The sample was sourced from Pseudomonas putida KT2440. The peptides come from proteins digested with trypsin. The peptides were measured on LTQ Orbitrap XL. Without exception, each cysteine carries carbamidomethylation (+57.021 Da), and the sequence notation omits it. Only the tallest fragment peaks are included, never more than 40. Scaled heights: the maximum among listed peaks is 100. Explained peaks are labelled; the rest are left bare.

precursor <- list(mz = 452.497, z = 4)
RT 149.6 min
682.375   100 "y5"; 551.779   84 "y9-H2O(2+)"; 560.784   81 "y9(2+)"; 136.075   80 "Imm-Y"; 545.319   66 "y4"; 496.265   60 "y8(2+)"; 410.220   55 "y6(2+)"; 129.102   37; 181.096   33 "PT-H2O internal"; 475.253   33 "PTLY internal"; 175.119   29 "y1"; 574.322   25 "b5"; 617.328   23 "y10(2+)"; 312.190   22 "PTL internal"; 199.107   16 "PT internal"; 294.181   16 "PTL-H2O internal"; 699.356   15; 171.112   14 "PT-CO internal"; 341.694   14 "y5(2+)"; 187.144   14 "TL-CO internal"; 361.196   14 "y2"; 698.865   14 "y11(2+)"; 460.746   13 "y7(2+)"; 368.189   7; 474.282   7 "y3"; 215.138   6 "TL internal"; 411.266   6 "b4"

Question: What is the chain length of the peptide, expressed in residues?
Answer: It has 15 residues.

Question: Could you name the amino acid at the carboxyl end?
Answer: Arginine, symbol R.

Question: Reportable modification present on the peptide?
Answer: No modifications to list.

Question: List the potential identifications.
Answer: VPTLYIEATHHAIWR
Confidence in the match: 0.99

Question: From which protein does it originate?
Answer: Uncharacterized protein (PP_5641, A0A140FWJ4), residues 69 to 83.

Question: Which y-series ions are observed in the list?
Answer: y1, y2, y3, y4, y5, y6, y7, y8, y9, y10 and y11.

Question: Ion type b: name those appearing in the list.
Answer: b4 and b5.